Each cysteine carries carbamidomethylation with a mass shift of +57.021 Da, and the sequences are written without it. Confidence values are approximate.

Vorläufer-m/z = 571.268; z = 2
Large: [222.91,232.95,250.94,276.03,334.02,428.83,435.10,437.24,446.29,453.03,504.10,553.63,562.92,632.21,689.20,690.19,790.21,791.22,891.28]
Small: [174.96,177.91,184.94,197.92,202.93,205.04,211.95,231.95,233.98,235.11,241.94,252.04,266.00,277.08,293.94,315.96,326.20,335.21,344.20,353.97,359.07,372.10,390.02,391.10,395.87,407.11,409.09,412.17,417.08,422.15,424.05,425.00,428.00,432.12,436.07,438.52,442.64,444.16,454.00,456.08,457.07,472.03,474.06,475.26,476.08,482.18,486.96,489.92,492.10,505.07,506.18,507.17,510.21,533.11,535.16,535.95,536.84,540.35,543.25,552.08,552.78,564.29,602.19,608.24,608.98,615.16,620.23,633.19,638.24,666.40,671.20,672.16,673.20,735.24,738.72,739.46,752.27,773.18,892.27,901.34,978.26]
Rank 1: YSTTGQNNTR
Chance of being right: 0.99
Modified residues: none | Chemical formula: C45H72N16O19 | Matched intensity: 57% | Bonds covered: 9 of 9 | Observed mass: 1140.521 Da
Interpreted peaks:
  174.96 y1+
  222.91 a2+
  232.95 b2-H2O+
  250.94 b2+
  276.03 y2+
  334.02 b3-H2O+
  372.10 y3-H2O+
  390.02 y3+
  425.00 a4+
  435.10 b4-H2O+
  436.07 b4-H2O+ iso1
  446.29 y8++
  453.03 b4+
  454.00 b4+ iso1
  492.10 b5-H2O+
  504.10 y4+
  505.07 y4+ iso1
  510.21 b5+
  615.16 y5-NH3+
  632.21 y5+
  633.19 y5+ iso1
  638.24 b6+
  671.20 y6-H2O+
  689.20 y6+
  690.19 y6+ iso1
  735.24 b7-NH3+
  752.27 b7+
  773.18 y7-NH3+
  790.21 y7+
  791.22 y7+ iso1
  891.28 y8+
  892.27 y8+ iso1
  978.26 y9+

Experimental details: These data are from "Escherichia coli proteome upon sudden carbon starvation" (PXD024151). The sample analysed here came from Escherichia coli. Experimental condition: material: cells. The digest was prepared with trypsin. Instrument: LTQ Orbitrap Elite; fragmentation: CID. Fragment m/z values are accurate only to about 0.5.